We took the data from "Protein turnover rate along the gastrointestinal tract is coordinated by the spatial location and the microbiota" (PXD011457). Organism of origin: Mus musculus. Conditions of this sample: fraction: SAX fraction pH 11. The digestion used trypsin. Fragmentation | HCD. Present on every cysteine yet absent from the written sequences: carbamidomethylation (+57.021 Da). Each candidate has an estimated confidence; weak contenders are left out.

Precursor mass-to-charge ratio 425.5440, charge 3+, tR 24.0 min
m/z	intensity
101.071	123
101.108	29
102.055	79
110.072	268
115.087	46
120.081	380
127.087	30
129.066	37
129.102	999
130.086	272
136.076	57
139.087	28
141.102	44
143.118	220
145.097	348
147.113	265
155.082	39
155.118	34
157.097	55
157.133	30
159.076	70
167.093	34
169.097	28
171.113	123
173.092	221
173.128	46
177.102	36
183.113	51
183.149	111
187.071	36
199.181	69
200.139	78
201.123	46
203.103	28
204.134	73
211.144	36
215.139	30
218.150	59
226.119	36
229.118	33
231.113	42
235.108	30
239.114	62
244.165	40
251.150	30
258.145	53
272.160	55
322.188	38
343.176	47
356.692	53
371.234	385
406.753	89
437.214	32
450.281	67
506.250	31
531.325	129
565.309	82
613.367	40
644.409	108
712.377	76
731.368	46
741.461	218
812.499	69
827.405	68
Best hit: AKM(ox)TDFDRFK
Reliability: 0.99
Calculated mass: 1273.6125 Da
Interpreted peaks: [(101.108, "imm(K)"), (120.081, "imm(F)"), (129.102, "y1-H2O"), (130.086, "y1-NH3"), (147.113, "y1"), (183.113, "b2-NH3"), (200.139, "b2"), (356.692, "y5 2+"), (450.281, "y3"), (565.309, "y4"), (712.377, "y5"), (827.405, "y6")]